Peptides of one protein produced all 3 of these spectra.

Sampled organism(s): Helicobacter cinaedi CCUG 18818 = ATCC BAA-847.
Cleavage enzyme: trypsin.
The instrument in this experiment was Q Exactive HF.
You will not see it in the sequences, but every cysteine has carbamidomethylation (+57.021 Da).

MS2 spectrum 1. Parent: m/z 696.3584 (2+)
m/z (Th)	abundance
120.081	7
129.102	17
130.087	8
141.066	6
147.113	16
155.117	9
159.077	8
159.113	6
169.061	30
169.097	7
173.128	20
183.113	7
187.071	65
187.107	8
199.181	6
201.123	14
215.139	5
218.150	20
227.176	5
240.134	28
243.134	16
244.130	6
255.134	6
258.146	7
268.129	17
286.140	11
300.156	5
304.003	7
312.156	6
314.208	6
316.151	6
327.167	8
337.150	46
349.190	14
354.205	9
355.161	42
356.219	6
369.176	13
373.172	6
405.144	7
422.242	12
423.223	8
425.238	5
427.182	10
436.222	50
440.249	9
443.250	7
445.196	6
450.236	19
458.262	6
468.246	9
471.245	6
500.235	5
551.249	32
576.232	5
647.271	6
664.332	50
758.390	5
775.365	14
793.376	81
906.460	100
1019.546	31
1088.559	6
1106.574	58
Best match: EGVSLLELDSMAK, probability 99%
Labelled peaks: 147.11 y1, 218.15 y2, 349.19 y3, 436.22 y4, 551.25 y5, 664.33 y6, 793.38 y7, 906.46 y8, 1019.55 y9, 1106.57 y10, 187.07 b2, 286.14 b3, 373.17 b4, 129.10 y1-H2O, 130.09 y1-NH3, 201.12 y2-NH3, 775.37 y7-H2O, 1088.56 y10-H2O, 169.06 b2-H2O, 268.13 b3-H2O, 355.16 b4-H2O, 468.25 b5-H2O, 159.08 a2, 258.15 a3, 159.11 internal-VS-CO, 169.10 internal-VS-H2O, 187.11 internal-VS, 199.18 internal-LL-CO, 215.14 internal-LE-CO, 227.18 internal-LL, 243.13 internal-LE, 244.13 internal-GVS, 314.21 internal-SLL, 316.15 internal-LDS, 356.22 internal-LLE, 405.14 internal-DSMA, 443.25 internal-SLLE, 445.20 internal-ELDS, 471.25 internal-LELD

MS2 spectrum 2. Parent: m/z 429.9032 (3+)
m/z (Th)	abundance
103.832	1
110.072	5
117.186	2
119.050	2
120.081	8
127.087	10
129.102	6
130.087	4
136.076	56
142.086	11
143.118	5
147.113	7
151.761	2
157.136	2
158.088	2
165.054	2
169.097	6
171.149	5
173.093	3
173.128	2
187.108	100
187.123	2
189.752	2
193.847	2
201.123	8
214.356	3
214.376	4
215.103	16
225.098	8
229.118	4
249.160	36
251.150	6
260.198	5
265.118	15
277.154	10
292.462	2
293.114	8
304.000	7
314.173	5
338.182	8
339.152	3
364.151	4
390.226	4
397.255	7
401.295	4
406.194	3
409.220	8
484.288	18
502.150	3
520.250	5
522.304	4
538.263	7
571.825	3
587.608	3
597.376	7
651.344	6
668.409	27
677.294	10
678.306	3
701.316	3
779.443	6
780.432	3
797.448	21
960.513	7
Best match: DVLYEAISHIK, probability 99%
Labelled peaks: 147.11 y1, 260.20 y2, 397.26 y3, 484.29 y4, 597.38 y5, 668.41 y6, 797.45 y7, 960.51 y8, 215.10 b2, 129.10 y1-H2O, 130.09 y1-NH3, 779.44 y7-H2O, 780.43 y7-NH3, 390.23 y7-H2O^2, 187.11 a2, 173.13 internal-IS-CO, 201.12 internal-IS, 225.10 internal-SH, 249.16 internal-LY-CO, 251.15 internal-HI, 265.12 internal-YE-CO, 277.15 internal-LY, 293.11 internal-YE, 314.17 internal-EAI, 338.18 internal-ISH, 364.15 internal-YEA, 406.19 internal-LYE, 409.22 internal-AISH, 110.07 Imm-H, 136.08 Imm-Y

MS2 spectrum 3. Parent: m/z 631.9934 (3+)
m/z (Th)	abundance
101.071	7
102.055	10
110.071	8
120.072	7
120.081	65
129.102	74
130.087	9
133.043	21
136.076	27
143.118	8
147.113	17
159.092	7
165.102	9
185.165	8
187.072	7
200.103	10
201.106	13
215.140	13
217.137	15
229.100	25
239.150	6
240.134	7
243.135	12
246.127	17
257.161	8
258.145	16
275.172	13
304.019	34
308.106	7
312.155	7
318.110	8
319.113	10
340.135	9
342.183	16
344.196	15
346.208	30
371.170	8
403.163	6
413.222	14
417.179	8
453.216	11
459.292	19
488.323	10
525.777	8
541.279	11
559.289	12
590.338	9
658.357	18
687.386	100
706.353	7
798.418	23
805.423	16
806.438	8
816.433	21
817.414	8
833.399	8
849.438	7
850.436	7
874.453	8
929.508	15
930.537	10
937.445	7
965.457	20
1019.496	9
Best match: IKEGMVFCIEPMIAQK, probability 99%
Labelled peaks: 147.11 y1, 275.17 y2, 346.21 y3, 459.29 y4, 590.34 y5, 687.39 y6, 344.20 y6^2, 816.43 y7, 929.51 y8, 559.29 b5, 658.36 b6, 805.42 b7, 965.46 b8, 129.10 y1-H2O, 130.09 y1-NH3, 257.16 y2-H2O, 258.15 y2-NH3, 798.42 y7-H2O, 541.28 b5-H2O, 187.07 internal-EG, 200.10 internal-AQ, 201.11 internal-PM-CO, 215.14 internal-IE-CO, 229.10 internal-PM, 243.14 internal-IE, 308.11 internal-FC, 318.11 internal-EGM, 342.18 internal-PMI, 403.16 internal-CIE, 413.22 internal-PMIA, 417.18 internal-EGMV, 101.07 Imm-Q, 102.06 Imm-E, 120.08 Imm-F, 133.04 Imm-C(cam)

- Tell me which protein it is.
  Methionine aminopeptidase (map, A0AAI8MLM0).

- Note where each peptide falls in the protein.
  EGVSLLELDSMAK (34-46), DVLYEAISHIK (129-139), IKEGMVFCIEPMIAQK (196-211).

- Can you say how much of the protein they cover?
  A total of 40 of 252 residues (16%).